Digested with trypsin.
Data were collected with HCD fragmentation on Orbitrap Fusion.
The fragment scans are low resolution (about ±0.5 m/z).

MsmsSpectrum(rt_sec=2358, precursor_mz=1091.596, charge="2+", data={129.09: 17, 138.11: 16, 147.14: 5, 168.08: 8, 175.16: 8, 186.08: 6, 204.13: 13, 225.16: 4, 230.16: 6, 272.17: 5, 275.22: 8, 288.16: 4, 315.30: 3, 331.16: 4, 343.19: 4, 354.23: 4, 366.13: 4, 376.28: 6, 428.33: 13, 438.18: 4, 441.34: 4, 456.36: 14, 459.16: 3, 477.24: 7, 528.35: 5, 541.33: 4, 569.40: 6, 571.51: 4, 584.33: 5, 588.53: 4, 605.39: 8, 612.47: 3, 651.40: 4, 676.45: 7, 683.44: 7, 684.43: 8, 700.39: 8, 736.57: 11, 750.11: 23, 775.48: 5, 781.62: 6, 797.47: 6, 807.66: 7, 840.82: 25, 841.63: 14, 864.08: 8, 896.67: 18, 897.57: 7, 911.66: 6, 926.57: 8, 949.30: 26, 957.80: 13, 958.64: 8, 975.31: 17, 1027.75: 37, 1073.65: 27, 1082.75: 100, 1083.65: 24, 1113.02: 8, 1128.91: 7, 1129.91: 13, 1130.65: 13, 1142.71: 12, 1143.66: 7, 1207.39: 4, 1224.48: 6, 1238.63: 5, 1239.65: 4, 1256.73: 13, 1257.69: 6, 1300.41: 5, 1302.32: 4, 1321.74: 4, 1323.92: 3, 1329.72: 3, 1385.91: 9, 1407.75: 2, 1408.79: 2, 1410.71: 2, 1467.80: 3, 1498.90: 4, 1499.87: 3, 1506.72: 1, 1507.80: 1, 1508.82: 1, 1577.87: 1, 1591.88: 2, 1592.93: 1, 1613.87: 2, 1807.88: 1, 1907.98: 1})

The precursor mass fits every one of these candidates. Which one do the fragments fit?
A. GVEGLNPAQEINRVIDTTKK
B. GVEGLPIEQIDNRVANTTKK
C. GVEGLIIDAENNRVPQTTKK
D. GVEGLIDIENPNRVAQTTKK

(D)
b and y ions matched in the spectrum: 9 for A, 10 for B, 17 for C and 27 for D.

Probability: 0.99
Marked peaks:
m/z 129.09: a2 or y1-H2O
m/z 147.14: y1
m/z 275.22: y2
m/z 315.30: a4
m/z 343.19: b4
m/z 376.28: y3
m/z 428.33: a5
m/z 438.18: b5-H2O
m/z 456.36: b5
m/z 477.24: y4
m/z 541.33: a6
m/z 569.40: b6
m/z 605.39: y5
m/z 676.45: y6
m/z 684.43: b7
m/z 750.11: y13(2+)
m/z 775.48: y7
m/z 797.47: b8
m/z 807.66: y14(2+)
m/z 864.08: y15(2+)
m/z 926.57: b9
m/z 949.30: y17(2+)
m/z 1027.75: y9-H2O
m/z 1082.75: precursor-H2O(2+)
m/z 1142.71: y10
m/z 1143.66: y10 13C
m/z 1256.73: y11
m/z 1257.69: y11 13C
m/z 1385.91: y12
m/z 1407.75: b13
m/z 1408.79: b13 13C
m/z 1498.90: y13
m/z 1499.87: y13 13C
m/z 1577.87: b15
m/z 1613.87: y14
m/z 1907.98: b18